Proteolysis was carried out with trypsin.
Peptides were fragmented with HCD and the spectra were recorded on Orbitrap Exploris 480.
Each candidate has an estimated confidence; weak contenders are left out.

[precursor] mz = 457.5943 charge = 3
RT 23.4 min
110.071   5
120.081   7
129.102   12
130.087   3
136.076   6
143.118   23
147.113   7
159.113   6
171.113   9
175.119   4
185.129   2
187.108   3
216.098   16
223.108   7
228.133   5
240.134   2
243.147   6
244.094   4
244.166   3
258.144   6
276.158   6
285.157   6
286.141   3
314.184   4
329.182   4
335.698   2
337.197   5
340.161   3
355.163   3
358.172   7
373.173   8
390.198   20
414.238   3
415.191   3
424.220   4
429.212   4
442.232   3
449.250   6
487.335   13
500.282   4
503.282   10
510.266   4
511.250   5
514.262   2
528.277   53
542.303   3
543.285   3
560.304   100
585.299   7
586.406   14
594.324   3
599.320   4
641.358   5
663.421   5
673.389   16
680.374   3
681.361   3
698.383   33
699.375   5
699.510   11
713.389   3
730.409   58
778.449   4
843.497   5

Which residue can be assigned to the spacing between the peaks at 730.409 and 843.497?
The distance between the peaks is 113.088, which fits the residue mass of leucine or isoleucine (L/I), 113.084.

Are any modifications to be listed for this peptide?
No, nothing to report.

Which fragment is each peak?
147.11 y1 +K; 276.16 y2 +E; 390.20 y3 +N; 503.28 y4 +L; 560.30 y5 +G; 673.39 y6 +L; 337.20 y6²⁺; 730.41 y7 +G; 843.50 y8 +L; 243.15 b2 +NK; 358.17 b3 +D; 528.28 b5 +VA; 641.36 b6 +L; 698.38 b7 +G; 129.10 y1-H2O; 130.09 y1-NH3; 258.14 y2-H2O; 373.17 y3-NH3; 713.39 y7-NH3; 340.16 b3-H2O; 510.27 b5-H2O; 511.25 b5-NH3; 680.37 b7-H2O; 681.36 b7-NH3; 500.28 a5; 143.12 int(VA-CO); 171.11 int(VA); 185.13 int(AL); 216.10 int(NE-CO); 228.13 int(LN); 244.09 int(NE); 285.16 int(GLN); 286.14 int(DVA); 414.24 int(KDVA)

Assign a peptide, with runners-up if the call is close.
NKDVALGLGLNEK - secure, 99%

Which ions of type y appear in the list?
y1, y2, y3, y4, y5, y6, y7 and y8.

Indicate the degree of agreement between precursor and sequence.
Error +3.3 ppm vs. calculated m/z 457.5928.

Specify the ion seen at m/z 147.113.
At m/z 147.113 the ion is y1, which denotes the last residue (K), charge 1+.

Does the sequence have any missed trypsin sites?
Yes; the enzyme missed 1, after K2.